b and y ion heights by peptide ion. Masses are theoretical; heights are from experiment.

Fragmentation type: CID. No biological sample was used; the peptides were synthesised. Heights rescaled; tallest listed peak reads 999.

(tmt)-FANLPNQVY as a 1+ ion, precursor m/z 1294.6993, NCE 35
377.239 : 40 b1,
448.276 : 90 b2,
562.319 : 490 b3,
620.304 : 60 y5,
675.403 : 949 b4,
733.388 : 30 y6,
772.456 : 30 b5,
886.498 : 110 b6,
918.468 : 20 y8,
1014.557 : 589 b7,
1113.625 : 999 b8

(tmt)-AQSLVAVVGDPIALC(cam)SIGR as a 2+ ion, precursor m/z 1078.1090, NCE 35
429.266 : 30 b2,
432.257 : 10 y4,
516.298 : 70 b3,
592.287 : 10 y5,
629.382 : 110 b4,
705.371 : 10 y6,
728.450 : 180 b5,
776.408 : 30 y7,
799.488 : 170 b6,
898.556 : 230 b7,
986.545 : 999 y9,
997.624 : 210 b8,
1054.646 : 70 b9,
1101.572 : 50 y10,
1158.594 : 210 y11,
1169.673 : 529 b10,
1257.662 : 220 y12,
1356.730 : 120 y13,
1379.810 : 20 b12,
1427.767 : 170 y14,
1450.847 : 10 b13,
1526.836 : 130 y15,
1639.920 : 10 y16,
1726.952 : 30 y17,
1855.011 : 10 y18

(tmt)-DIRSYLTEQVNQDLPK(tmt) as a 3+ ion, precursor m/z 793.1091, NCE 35
345.197 : 100 b1,
376.276 : 160 y1,
458.281 : 10 b2,
472.274 : 30 y6 2+,
473.328 : 519 y2,
489.285 : 20 b6 2+,
539.808 : 10 b7 2+,
585.838 : 20 y8 2+,
586.413 : 280 y3,
604.330 : 150 b8 2+,
614.382 : 10 b3,
668.359 : 380 b9 2+,
701.440 : 140 y4,
717.893 : 220 b10 2+,
757.425 : 30 y11 2+,
774.915 : 260 b11 2+,
829.498 : 60 y5,
838.944 : 200 b12 2+,
864.478 : 20 b5,
896.457 : 999 b13 2+,
943.541 : 140 y6,
952.999 : 400 b14 2+,
960.523 : 30 y14 2+,
977.562 : 30 b6,
1001.526 : 20 b15 2+,
1017.065 : 180 y15 2+,
1042.609 : 30 y7,
1078.609 : 20 b7,
1170.668 : 20 y8,
1207.652 : 40 b8,
1335.711 : 30 b9,
1434.779 : 30 b10,
1548.822 : 10 b11

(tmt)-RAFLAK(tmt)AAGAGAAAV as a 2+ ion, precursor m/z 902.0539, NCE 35
386.271 : 40 b1,
388.219 : 20 y5,
457.308 : 20 b2,
459.256 : 10 y6,
516.278 : 20 y7,
543.827 : 100 y11 2+,
587.315 : 40 y8,
600.369 : 60 y12 2+,
604.377 : 20 b3,
608.900 : 90 b7 2+,
644.419 : 130 b8 2+,
658.352 : 20 y9,
672.929 : 180 b9 2+,
673.903 : 80 y13 2+,
708.448 : 160 b10 2+,
709.422 : 10 y14 2+,
717.461 : 50 b4,
736.959 : 400 b11 2+,
772.477 : 719 b12 2+,
788.498 : 140 b5,
807.996 : 999 b13 2+,
843.514 : 759 b14 2+,
1015.610 : 50 y10,
1086.647 : 30 y11,
1145.756 : 20 b6,
1199.731 : 20 y12,
1216.793 : 30 b7,
1287.830 : 30 b8,
1346.799 : 20 y13,
1415.889 : 10 b10,
1417.836 : 30 y14

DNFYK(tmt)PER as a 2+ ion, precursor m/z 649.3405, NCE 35
230.077 : 30 b2,
377.146 : 10 b3,
379.740 : 10 y4 2+,
401.214 : 40 y3,
461.271 : 20 y5 2+,
534.806 : 40 y6 2+,
540.209 : 30 b4,
591.827 : 999 y7 2+,
758.472 : 20 y4,
897.467 : 70 b5,
921.536 : 10 y5,
1068.604 : 20 y6,
1123.562 : 70 b7

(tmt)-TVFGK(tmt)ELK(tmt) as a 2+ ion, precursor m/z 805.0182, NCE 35
331.218 : 330 b1,
376.276 : 999 y1,
430.286 : 400 b2,
488.334 : 70 y4 2+,
489.360 : 599 y2,
496.321 : 20 b5 2+,
516.845 : 180 y5 2+,
560.842 : 310 b6 2+,
577.355 : 440 b3,
590.379 : 330 y6 2+,
617.384 : 669 b7 2+,
618.402 : 370 y3,
634.376 : 90 b4,
639.913 : 529 y7 2+,
975.660 : 100 y4,
991.634 : 350 b5,
1032.682 : 569 y5,
1120.677 : 529 b6,
1179.750 : 719 y6,
1233.761 : 999 b7,
1278.819 : 420 y7

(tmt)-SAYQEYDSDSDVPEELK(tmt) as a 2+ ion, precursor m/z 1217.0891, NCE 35
376.276 : 70 y1,
388.239 : 40 b2,
489.360 : 170 y2,
551.303 : 80 b3,
618.402 : 140 y3,
679.361 : 130 b4,
747.445 : 40 y4,
808.404 : 230 b5,
844.498 : 999 y5,
943.566 : 789 y6,
971.467 : 150 b6,
1058.593 : 60 y7,
1086.494 : 599 b7,
1145.625 : 539 y8,
1173.526 : 80 b8,
1260.652 : 50 y9,
1288.553 : 509 b9,
1347.684 : 470 y10,
1375.585 : 30 b10,
1462.711 : 110 y11,
1490.612 : 639 b11,
1589.680 : 470 b12,
1625.774 : 90 y12,
1754.817 : 30 y13,
1815.776 : 40 b14,
1944.818 : 50 b15

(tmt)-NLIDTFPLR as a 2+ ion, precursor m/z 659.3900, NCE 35
344.213 : 100 b1,
385.256 : 40 y3,
457.297 : 110 b2,
532.324 : 30 y4,
570.381 : 90 b3,
633.372 : 999 y5,
685.408 : 939 b4,
748.399 : 70 y6,
786.456 : 80 b5,
861.483 : 90 y7,
933.524 : 150 b6,
974.567 : 70 y8,
1030.577 : 20 b7,
1143.661 : 60 b8

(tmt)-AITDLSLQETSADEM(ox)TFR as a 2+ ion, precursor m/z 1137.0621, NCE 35
414.291 : 110 b2,
423.235 : 30 y3,
515.339 : 60 b3,
570.270 : 80 y4,
630.366 : 999 b4,
699.313 : 290 y5,
743.450 : 250 b5,
814.340 : 50 y6,
830.482 : 200 b6,
885.377 : 60 y7,
930.420 : 10 y16 2+,
943.566 : 150 b7,
972.409 : 110 y8,
1071.625 : 270 b8,
1073.457 : 360 y9,
1200.667 : 210 b9,
1202.499 : 120 y10,
1301.715 : 120 b10,
1330.558 : 130 y11,
1388.747 : 30 b11,
1443.642 : 150 y12,
1459.784 : 40 b12,
1530.674 : 150 y13,
1574.811 : 529 b13,
1643.758 : 350 y14,
1703.854 : 130 b14,
1758.785 : 50 y15,
1850.889 : 20 b15,
1859.833 : 100 y16,
1972.917 : 70 y17

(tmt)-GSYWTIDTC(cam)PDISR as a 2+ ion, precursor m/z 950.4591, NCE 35
287.192 : 10 b1,
374.224 : 60 b2,
375.235 : 220 y3,
490.262 : 20 y4,
537.287 : 120 b3,
538.756 : 20 y9 2+,
587.315 : 90 y5,
723.366 : 140 b4,
747.345 : 60 y6,
807.367 : 20 y13 2+,
824.414 : 170 b5,
848.393 : 999 y7,
937.498 : 70 b6,
963.420 : 130 y8,
1052.525 : 799 b7,
1076.504 : 100 y9,
1153.573 : 80 b8,
1177.552 : 160 y10,
1313.603 : 120 b9,
1363.631 : 110 y11,
1410.656 : 10 b10,
1525.683 : 310 b11,
1526.694 : 200 y12,
1613.726 : 30 y13,
1638.767 : 20 b12,
1725.799 : 40 b13

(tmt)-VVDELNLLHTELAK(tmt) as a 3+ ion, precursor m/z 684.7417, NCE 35
329.239 : 40 b1,
376.276 : 350 y1,
428.307 : 40 b2,
447.313 : 699 y2,
464.277 : 569 y6 2+,
520.819 : 60 y7 2+,
543.334 : 300 b3,
560.397 : 589 y3,
577.361 : 50 y8 2+,
631.869 : 599 b9 2+,
634.382 : 40 y9 2+,
672.377 : 300 b4,
689.440 : 230 y4,
690.924 : 90 y10 2+,
746.914 : 629 b11 2+,
755.446 : 190 y11 2+,
785.461 : 120 b5,
790.487 : 999 y5,
803.456 : 410 b12 2+,
838.975 : 220 b13 2+,
862.493 : 90 y13 2+,
899.504 : 450 b6,
927.546 : 420 y6,
1012.588 : 410 b7,
1040.630 : 60 y7,
1125.672 : 799 b8

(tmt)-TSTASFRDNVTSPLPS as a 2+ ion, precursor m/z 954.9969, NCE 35
331.218 : 20 b1,
413.239 : 20 y4,
418.250 : 20 b2,
500.271 : 20 y5,
519.298 : 30 b3,
548.285 : 70 b8 2+,
590.335 : 40 b4,
601.319 : 10 y6,
605.307 : 30 b9 2+,
654.841 : 40 b10 2+,
677.367 : 30 b5,
695.852 : 10 y13 2+,
700.388 : 10 y7,
705.365 : 90 b11 2+,
746.376 : 10 y14 2+,
748.881 : 200 b12 2+,
789.892 : 40 y15 2+,
797.407 : 180 b13 2+,
814.430 : 50 y8,
824.435 : 70 b6,
853.949 : 999 b14 2+,
902.476 : 180 b15 2+,
929.457 : 30 y9,
980.536 : 20 b7,
1085.559 : 40 y10,
1095.563 : 160 b8,
1209.606 : 20 b9,
1232.627 : 20 y11,
1308.675 : 60 b10,
1319.659 : 60 y12,
1390.696 : 40 y13,
1409.722 : 50 b11,
1491.744 : 40 y14,
1496.754 : 90 b12,
1578.776 : 40 y15,
1706.891 : 110 b14

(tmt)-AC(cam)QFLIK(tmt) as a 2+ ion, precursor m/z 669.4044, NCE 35
301.207 : 200 b1,
375.260 : 60 y4 2+,
376.276 : 959 y1,
461.238 : 260 b2,
489.360 : 559 y2,
589.297 : 430 b3,
602.444 : 430 y3,
736.365 : 460 b4,
749.512 : 569 y4,
849.449 : 799 b5,
877.571 : 220 y5,
962.533 : 999 b6,
1037.602 : 549 y6